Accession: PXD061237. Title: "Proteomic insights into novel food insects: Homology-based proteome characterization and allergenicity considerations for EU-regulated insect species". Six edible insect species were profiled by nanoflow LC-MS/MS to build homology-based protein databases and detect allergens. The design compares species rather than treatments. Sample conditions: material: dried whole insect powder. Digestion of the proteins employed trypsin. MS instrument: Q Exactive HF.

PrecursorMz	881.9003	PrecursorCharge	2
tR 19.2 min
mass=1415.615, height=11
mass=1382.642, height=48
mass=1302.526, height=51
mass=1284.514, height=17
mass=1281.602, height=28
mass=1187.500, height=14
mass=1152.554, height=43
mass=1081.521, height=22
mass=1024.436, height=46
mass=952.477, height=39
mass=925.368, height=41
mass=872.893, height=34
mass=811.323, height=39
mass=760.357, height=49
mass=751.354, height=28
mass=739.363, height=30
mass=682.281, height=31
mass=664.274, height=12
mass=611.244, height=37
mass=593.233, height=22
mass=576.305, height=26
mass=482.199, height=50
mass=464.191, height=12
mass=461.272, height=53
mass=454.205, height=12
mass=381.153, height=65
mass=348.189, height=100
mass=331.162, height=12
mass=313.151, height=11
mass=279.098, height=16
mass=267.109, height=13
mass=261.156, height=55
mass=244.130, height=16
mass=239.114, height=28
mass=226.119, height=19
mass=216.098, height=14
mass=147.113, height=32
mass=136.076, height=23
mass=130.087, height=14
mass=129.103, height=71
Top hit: [+57.0215]-GEHTEAEGGVYDISNK - medium, 70%
Precursor neutral mass: 1761.786 Da
Marked peaks:
| m/z | ion |
|---|---|
| 129.10 | y1-H2O |
| 130.09 | y1-NH3 |
| 136.08 | Imm-Y |
| 147.11 | y1 |
| 216.10 | a2 |
| 239.11 | internal HT |
| 244.13 | y2-NH3 |
| 261.16 | y2 |
| 267.11 | internal EH |
| 279.10 | internal YD |
| 331.16 | y3-NH3 |
| 348.19 | y3 |
| 381.15 | b3 |
| 454.21 | a4 |
| 461.27 | y4 |
| 464.19 | b4-H2O |
| 482.20 | b4 |
| 576.31 | y5 |
| 593.23 | b5-H2O |
| 611.24 | b5 |
| 664.27 | b6-H2O |
| 682.28 | b6 |
| 739.36 | y6 |
| 751.35 | y14-H2O(2+) |
| 760.36 | y14(2+) |
| 811.32 | b7 |
| 872.89 | p-H2O(2+) |
| 925.37 | b9 |
| 952.48 | y9 |
| 1024.44 | b10 |
| 1081.52 | y10 |
| 1152.55 | y11 |
| 1187.50 | b11 |
| 1281.60 | y12 |
| 1284.51 | b12-H2O |
| 1302.53 | b12 |
| 1382.64 | y13 |
| 1415.62 | b13 |